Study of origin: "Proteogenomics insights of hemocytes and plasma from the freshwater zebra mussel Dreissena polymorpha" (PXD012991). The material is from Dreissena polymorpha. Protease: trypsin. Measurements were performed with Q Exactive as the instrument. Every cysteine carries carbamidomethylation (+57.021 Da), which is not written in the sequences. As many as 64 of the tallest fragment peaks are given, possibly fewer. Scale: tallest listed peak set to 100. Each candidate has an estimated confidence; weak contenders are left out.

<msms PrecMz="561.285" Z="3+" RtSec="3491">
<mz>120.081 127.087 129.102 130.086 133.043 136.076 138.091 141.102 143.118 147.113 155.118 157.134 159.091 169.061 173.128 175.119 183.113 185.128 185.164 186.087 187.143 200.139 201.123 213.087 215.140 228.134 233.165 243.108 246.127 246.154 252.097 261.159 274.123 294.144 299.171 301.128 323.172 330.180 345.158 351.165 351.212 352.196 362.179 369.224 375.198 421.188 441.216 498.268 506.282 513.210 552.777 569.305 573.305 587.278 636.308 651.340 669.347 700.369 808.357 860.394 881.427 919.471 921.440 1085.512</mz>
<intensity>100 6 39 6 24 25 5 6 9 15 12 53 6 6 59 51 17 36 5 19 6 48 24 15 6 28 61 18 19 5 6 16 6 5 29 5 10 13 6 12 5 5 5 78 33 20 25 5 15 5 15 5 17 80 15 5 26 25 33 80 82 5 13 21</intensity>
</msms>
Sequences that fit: {"ALNLGQGFPDYHPPR": "99%"}
Mods: none | Chemical formula: C77H112N22O21 | Matched intensity: 40% | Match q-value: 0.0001 | Species: Dreissena polymorpha | Observed mass: 1680.833 Da
Fragment ions: {"Imm-F": 120.081, "Imm-Y": 136.076, "a2": 157.134, "y1": 175.119, "b2": 185.128, "internal GQG": 243.108, "b3": 299.171, "y3-H2O": 351.212, "y3-NH3": 352.196, "y3": 369.224, "y7^2": 441.216, "y4": 506.282, "internal PDYH": 513.210, "y5": 669.347, "y7": 881.427, "y9": 1085.512}